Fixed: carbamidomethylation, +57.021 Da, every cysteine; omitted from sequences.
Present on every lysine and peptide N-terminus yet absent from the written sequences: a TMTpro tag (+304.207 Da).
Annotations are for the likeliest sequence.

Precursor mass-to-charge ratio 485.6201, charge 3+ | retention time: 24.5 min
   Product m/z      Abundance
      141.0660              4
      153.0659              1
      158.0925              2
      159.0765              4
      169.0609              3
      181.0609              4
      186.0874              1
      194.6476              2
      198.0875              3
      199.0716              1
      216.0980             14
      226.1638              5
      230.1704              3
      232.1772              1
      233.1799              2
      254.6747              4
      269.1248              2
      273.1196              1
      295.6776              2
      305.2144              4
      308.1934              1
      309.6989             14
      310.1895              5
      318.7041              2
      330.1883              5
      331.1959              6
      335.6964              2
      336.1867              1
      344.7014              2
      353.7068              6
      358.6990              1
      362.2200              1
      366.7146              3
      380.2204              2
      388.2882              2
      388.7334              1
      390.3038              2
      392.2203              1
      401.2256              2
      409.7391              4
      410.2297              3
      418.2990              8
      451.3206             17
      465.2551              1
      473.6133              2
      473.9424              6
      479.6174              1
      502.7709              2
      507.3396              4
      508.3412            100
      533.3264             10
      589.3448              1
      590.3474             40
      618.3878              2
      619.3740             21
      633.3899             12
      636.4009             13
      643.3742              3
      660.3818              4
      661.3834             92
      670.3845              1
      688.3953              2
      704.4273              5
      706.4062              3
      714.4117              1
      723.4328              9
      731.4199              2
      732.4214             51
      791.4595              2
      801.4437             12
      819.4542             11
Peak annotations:
  451.3206 y1 +K
  226.1638 y1++
  508.3412 y2 +G
  254.6747 y2++
  636.4009 y3 +Q
  318.7041 y3++
  723.4328 y4 +S
  362.2200 y4++
  418.2990 b1 +I
  533.3264 b2 +D
  590.3474 b3 +G
  661.3834 b4 +A
  732.4214 b5 +A
  819.4542 b6 +S
  618.3878 y3-H2O
  619.3740 y3-NH3
  310.1895 y3-NH3++
  706.4062 y4-NH3
  353.7068 y4-NH3++
  388.7334 y5-H2O++
  643.3742 b4-H2O
  714.4117 b5-H2O
  801.4437 b6-H2O
  390.3038 a1
  633.3899 a4
  704.4273 a5
  791.4595 a6
  479.6174 precursor-H2O+++
  141.0660 int(AS-H2O)
  158.0925 int(QG-CO)
  159.0765 int(AS)
  186.0874 int(QG)
  198.0875 int(SQ-H2O)
  216.0980 int(SQ)
  273.1196 int(SQG)
  305.2144 tag ion
Interpretation: IDGAASQGK (prob. 0.99)
Mods: only the fixed ones; Elemental formula: C50[13C]14H109N13[15N]4O20; Precursor error: -0.1 ppm; Share of listed intensity explained: 83%; Cleavages seen: 8 of 8; Protein match: GTP-binding protein Rheb (Rheb, Q921J2); Protein's organism: Mus musculus; Precursor neutral mass: 1453.838 Da; Stretches of unproven order: none

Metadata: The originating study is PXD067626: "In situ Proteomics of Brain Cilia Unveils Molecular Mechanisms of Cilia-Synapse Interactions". Organism(s): Mus musculus. Experimental condition: extract: streptavidin-enriched biotinylated proteins; fraction: fraction 5. Protease: trypsin. Ions fragmented via HCD.